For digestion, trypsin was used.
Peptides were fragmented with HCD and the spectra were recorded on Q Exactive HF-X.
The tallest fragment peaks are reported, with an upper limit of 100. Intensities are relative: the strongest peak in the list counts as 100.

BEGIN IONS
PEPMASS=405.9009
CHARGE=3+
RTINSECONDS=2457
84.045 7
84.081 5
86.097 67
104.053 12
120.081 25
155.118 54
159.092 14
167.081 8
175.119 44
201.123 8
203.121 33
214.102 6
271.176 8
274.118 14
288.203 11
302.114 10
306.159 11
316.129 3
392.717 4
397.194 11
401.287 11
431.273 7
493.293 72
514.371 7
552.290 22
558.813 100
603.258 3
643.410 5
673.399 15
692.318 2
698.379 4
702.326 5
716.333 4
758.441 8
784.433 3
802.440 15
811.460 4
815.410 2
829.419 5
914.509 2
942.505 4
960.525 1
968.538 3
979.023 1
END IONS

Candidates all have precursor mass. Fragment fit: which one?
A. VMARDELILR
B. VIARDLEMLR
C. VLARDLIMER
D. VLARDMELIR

Answer: A

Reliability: 0.99
Marked peaks: 84.045 -> immonium E-H2O, 86.097 -> immonium L/I, 104.053 -> immonium M, 175.119 -> y1+, 203.121 -> a2+, 271.176 -> y2-NH3+, 288.203 -> y2+, 401.287 -> y3+, 493.293 -> y8++, 514.371 -> y4+, 558.813 -> y9++, 643.410 -> y5+, 702.326 -> b6+, 758.441 -> y6+, 815.410 -> b7+